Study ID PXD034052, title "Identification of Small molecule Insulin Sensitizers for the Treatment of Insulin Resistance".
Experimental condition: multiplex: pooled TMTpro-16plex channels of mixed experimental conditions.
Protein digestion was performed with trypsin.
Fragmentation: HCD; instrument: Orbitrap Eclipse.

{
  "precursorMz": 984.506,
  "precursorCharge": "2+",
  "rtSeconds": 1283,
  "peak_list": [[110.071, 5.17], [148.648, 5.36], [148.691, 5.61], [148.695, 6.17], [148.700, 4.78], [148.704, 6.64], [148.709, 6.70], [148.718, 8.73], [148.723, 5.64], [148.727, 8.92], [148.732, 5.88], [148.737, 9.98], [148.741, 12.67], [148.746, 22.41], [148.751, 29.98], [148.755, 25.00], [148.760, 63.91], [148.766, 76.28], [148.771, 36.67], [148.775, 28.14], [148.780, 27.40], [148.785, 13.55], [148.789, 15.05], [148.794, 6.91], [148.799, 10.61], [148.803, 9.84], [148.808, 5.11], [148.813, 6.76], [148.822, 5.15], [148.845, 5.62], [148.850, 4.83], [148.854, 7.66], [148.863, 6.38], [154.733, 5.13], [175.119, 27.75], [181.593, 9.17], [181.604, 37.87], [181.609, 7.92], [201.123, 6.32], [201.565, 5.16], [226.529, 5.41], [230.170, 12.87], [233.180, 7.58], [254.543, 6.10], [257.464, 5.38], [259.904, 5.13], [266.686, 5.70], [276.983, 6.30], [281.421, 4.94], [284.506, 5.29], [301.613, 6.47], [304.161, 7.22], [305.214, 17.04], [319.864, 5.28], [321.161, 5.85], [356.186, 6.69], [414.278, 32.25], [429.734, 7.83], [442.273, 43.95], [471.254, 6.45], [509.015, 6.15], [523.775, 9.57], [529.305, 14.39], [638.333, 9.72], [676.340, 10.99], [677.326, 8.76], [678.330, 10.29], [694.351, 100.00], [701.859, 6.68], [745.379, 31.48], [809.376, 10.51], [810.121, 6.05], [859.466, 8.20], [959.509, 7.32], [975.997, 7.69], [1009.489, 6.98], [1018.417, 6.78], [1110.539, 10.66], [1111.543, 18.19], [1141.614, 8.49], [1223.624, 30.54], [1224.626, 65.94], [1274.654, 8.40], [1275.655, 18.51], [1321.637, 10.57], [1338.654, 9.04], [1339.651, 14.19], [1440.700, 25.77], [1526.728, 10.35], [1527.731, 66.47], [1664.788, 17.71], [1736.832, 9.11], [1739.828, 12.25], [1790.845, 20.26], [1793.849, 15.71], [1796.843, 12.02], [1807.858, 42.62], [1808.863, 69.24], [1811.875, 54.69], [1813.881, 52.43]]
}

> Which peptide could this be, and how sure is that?
[TMTpro]-HSTDITSLDQYVER, probability 0.99

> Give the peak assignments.
110.07 is imm(H), 175.12 is y1, 304.16 is y2, 305.21 is whole tag, 414.28 is a1, 442.27 is b1, 523.78 is b7^2, 529.31 is b2, 676.34 is y5-H2O, 677.33 is y5-NH3, 694.35 is y5, 701.86 is b10^2, 745.38 is b4, 809.38 is y6, 959.51 is b6, 976.00 is precursor-NH3^2, 1009.49 is y8, 1110.54 is y9, 1141.61 is b8-H2O, 1223.62 is y10, 1274.65 is b9, 1321.64 is y11-NH3, 1338.65 is y11, 1339.65 is y11 M+1, 1526.73 is y13

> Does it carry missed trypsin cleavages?
Zero missed sites.

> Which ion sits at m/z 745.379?
You are looking at b4 at m/z 745.379, which corresponds to the first 4 residues (HSTD), charge 1+.

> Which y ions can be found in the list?
y1, y2, y5, y6, y8, y9, y10, y11 and y13.